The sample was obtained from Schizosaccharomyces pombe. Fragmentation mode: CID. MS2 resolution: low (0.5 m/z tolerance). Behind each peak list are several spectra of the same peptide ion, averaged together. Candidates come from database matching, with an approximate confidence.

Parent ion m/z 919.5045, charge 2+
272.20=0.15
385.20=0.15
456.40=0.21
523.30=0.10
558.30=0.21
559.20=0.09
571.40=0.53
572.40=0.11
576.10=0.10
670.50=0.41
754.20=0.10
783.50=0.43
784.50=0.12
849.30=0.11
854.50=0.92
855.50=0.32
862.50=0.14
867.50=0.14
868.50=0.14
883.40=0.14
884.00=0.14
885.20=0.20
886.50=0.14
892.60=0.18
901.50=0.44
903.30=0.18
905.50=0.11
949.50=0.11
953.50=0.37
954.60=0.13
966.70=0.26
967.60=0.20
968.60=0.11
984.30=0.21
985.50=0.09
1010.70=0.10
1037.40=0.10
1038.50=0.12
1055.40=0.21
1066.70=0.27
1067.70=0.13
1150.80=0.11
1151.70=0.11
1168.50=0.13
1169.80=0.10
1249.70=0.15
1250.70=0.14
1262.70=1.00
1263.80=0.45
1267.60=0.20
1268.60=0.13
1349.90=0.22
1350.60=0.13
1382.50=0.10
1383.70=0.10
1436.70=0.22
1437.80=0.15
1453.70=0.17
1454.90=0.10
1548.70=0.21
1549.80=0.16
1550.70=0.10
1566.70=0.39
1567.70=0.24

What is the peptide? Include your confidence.
#1 NTGESSPVLVALVDALPR [99%]

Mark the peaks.
272.20 = y_2; 385.20 = y_3; 456.40 = y_4; 558.30 = b_6-H2O; 571.40 = y_5; 572.40 = y_5 isotope; 576.10 = b_6; 670.50 = y_6; 754.20 = b_8-H2O; 783.50 = y_7 or y_15 2+; 854.50 = y_8; 855.50 = y_8 isotope; 862.50 = y_17 2+; 885.20 = b_9; 953.50 = y_9; 954.60 = y_9 isotope; 984.30 = b_10; 1037.40 = b_11-H2O; 1038.50 = b_11-NH3; 1055.40 = b_11; 1066.70 = y_10; 1067.70 = y_10 isotope; 1168.50 = b_12; 1249.70 = b_13-H2O; 1250.70 = b_13-H2O isotope; 1262.70 = y_12; 1263.80 = y_12 isotope; 1267.60 = b_13; 1268.60 = b_13 isotope; 1349.90 = y_13; 1382.50 = b_14; 1383.70 = b_14 isotope; 1436.70 = y_14 or b_15-NH3; 1453.70 = b_15; 1548.70 = b_16-H2O or y_15-NH3; 1566.70 = b_16; 1567.70 = b_16 isotope

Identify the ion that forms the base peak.
The peak at m/z 1262.70 is the ion y_12, which here means the last 12 residues (PVLVALVDALPR), charge 1+.

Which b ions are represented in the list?
b6, b9, b10, b11, b12, b13, b14, b15 and b16.